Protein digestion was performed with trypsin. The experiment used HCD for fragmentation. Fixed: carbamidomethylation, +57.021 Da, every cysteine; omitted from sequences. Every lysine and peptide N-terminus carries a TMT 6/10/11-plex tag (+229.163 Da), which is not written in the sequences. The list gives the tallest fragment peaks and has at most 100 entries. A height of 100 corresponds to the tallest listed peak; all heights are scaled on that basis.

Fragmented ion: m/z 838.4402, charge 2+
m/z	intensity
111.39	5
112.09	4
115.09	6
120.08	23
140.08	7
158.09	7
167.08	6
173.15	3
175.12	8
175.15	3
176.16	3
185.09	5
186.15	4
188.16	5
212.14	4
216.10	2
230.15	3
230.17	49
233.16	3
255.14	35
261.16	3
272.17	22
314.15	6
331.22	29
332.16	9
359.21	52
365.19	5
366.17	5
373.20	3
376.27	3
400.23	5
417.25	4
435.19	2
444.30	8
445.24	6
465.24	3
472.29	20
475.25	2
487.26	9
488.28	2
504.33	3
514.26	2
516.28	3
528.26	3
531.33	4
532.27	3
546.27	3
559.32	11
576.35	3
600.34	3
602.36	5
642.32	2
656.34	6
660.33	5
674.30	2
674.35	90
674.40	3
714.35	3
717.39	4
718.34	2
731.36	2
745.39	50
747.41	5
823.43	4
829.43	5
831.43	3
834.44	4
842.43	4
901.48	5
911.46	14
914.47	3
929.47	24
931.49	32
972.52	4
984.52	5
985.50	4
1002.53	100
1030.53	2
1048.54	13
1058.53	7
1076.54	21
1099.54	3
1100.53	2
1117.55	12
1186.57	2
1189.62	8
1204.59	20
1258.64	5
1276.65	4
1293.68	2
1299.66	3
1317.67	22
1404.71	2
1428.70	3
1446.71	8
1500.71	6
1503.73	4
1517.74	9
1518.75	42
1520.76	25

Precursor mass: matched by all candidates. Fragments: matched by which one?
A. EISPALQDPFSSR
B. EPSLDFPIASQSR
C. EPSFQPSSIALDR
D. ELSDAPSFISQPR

The answer is D.

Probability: 0.99
Fragment assignments:
- 112.09: R-NH3 immonium
- 120.08: F immonium
- 158.09: y1-NH3
- 167.08: PS-H2O internal
- 175.12: y1
- 185.09: PS internal
- 216.10: SQ internal
- 230.17: tag ion
- 233.16: FI-CO internal
- 255.14: y2-NH3
- 261.16: FI internal
- 272.17: y2
- 314.15: PSF-H2O internal
- 331.22: a1
- 332.16: PSF internal
- 359.21: b1
- 400.23: y3
- 444.30: a2
- 445.24: PSFI internal
- 472.29: b2
- 487.26: y4
- 531.33: a3
- 532.27: PSFIS internal
- 559.32: b3
- 600.34: y5
- 656.34: b4-H2O
- 660.33: PSFISQ internal
- 674.35: b4
- 717.39: a5
- 745.39: b5
- 747.41: y6
- 834.44: y7
- 842.43: b6
- 901.48: a7
- 911.46: b7-H2O
- 914.47: y8-NH3
- 929.47: b7
- 931.49: y8
- 984.52: y9-H2O
- 985.50: y9-NH3
- 1002.53: y9
- 1048.54: a8
- 1058.53: b8-H2O
- 1076.54: b8
- 1099.54: y10-H2O
- 1100.53: y10-NH3
- 1117.55: y10
- 1186.57: y11-H2O
- 1189.62: b9
- 1204.59: y11
- 1258.64: b10-H2O
- 1276.65: b10
- 1299.66: y12-H2O
- 1317.67: y12
- 1404.71: b11